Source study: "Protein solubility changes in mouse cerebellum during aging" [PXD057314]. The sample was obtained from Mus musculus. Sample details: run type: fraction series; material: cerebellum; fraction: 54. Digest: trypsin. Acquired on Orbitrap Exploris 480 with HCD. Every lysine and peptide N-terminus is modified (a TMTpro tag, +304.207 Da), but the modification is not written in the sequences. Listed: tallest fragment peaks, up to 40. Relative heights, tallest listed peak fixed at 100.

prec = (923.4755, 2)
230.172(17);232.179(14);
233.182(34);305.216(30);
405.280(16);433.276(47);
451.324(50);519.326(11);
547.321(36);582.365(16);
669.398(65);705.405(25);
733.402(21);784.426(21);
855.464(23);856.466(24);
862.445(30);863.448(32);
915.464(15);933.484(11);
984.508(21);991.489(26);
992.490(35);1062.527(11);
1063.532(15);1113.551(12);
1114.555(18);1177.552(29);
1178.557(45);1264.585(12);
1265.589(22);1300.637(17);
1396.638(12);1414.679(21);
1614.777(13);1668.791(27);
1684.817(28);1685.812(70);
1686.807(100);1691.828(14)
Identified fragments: 451.32 y1; 582.37 y2; 669.40 y3; 784.43 y4; 855.46 y5; 984.51 y6; 1113.55 y7; 433.28 b1; 547.32 b2; 733.40 b3; 862.45 b4; 991.49 b5; 1062.53 b6; 1177.55 b7; 1264.59 b8; 1396.64 y9-NH3; 405.28 a1; 519.33 a2; 705.41 a3; 305.22 cleaved tag; 856.47 y5 M+1; 863.45 b4 M+1
Peptide: QNWEEADSMK 0.99
Formula: C67[13C]14H126N16[15N]4O26S
Theoretical neutral mass: 1844.9224 Da
Bonds covered: 9 of 9
Species: Mus musculus
Stretches of unproven order: none